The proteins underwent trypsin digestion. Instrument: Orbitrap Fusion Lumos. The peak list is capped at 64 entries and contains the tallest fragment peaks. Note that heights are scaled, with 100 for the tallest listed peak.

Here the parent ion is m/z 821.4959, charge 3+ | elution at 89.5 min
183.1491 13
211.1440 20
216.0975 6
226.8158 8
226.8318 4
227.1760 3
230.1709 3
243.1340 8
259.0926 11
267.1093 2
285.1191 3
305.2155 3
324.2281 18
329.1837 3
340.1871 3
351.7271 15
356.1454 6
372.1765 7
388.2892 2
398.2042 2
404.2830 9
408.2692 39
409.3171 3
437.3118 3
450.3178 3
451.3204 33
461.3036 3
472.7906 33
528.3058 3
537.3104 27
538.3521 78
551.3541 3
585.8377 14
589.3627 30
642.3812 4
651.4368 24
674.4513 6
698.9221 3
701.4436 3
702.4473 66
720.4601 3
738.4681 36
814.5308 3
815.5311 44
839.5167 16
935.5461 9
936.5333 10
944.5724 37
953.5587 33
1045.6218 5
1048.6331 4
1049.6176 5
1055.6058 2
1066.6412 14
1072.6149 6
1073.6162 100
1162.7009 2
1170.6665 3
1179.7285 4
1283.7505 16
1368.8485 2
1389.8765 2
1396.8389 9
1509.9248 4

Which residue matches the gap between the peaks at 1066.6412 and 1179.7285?
A difference of 113.0873 is observed; it matches leucine or isoleucine (L/I), residue mass 113.0841.

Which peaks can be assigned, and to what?
internal-PL-28 183.1491
internal-PL 211.1440
internal-NT 216.0975
internal-IL 227.1760
internal-LE 243.1340
internal-EE 259.0926
whole tag 305.2155
internal-PLL 324.2281
internal-INT 329.1837
internal-EPL 340.1871
internal-EEP 356.1454
internal-LEE 372.1765
b(1) 404.2830
internal-PLLI 437.3118
y(1) 451.3204
b(2) 461.3036
y(2) 538.3521
internal-PLLIN 551.3541
b(3) 589.3627
y(3) 651.4368
a(4) 674.4513
b(4) 702.4473
y(4)-18 720.4601
y(4) 738.4681
b(5) 815.5311
y(5) 839.5167
y(6)-18 935.5461
y(6)-17 936.5333
b(6) 944.5724
y(6) 953.5587
a(7) 1045.6218
y(7)-18 1048.6331
y(7)-17 1049.6176
b(7)-18 1055.6058
y(7) 1066.6412
b(7) 1073.6162
y(8)-17 1162.7009
b(8) 1170.6665
y(8) 1179.7285
b(9) 1283.7505
a(10) 1368.8485
y(10) 1389.8765
b(10) 1396.8389
b(11) 1509.9248

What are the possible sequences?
{"(+304.21)-VGQILEEPLLINTSLSK(+304.21)": "99%"}

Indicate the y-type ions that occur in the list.
y1, y2, y3, y4, y5, y6, y7, y8 and y10.

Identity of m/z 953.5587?
It is y(6) at m/z 953.5587: the last 6 residues (NTSLSK), charge 1+.